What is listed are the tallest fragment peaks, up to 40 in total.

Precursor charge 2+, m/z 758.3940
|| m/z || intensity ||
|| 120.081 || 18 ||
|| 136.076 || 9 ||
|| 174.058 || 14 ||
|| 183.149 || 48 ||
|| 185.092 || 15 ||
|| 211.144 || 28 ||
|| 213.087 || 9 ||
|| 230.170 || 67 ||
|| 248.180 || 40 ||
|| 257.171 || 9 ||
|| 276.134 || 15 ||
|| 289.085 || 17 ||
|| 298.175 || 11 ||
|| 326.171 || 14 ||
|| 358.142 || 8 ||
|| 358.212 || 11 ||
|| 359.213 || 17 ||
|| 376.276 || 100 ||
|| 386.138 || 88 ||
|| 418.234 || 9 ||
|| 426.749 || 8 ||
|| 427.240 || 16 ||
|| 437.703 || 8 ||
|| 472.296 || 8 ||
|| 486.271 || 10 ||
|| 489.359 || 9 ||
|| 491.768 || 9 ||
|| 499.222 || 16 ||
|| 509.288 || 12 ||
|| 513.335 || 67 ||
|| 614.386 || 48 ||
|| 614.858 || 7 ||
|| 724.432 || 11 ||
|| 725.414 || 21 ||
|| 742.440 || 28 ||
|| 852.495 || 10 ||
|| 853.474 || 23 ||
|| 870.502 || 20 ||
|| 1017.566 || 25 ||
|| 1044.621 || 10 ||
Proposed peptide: (ac)-MDPLFQQTHK(tmt)
P(correct): 0.99
Theoretical neutral mass: 1514.7754 Da
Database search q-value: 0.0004
Neutral mass: 1514.773 Da
Order taken from the database: none
Annotated peaks:
ion	m/z
imm. F	120.08
b1+	174.06
internal-PL-CO	183.15
internal-DP-CO	185.09
internal-PL	211.14
internal-DP	213.09
cleaved tag	230.17
internal-FQ	276.13
b2+	289.09
internal-DPL	326.17
a3+	358.14
internal-PLF	358.21
y1+	376.28
b3+	386.14
y5-H2O++	426.75
y5-NH3++	427.24
internal-PLFQ	486.27
b4+	499.22
y6++	509.29
y2+	513.34
y3+	614.39
y4-H2O+	724.43
y4-NH3+	725.41
y4+	742.44
y5-H2O+	852.50
y5-NH3+	853.47
y5+	870.50
y6+	1017.57

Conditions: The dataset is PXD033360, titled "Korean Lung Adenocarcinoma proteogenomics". Sample: Homo sapiens. The sample: material: lung tissue; clinical group: never-smoker lung adenocarcinoma without EGFR or ALK alteration; extract: tryptic peptides, high-pH reversed-phase fraction, global proteome; fraction: 11. Protein cleavage by trypsin. How were the spectra acquired? On Q Exactive, using HCD.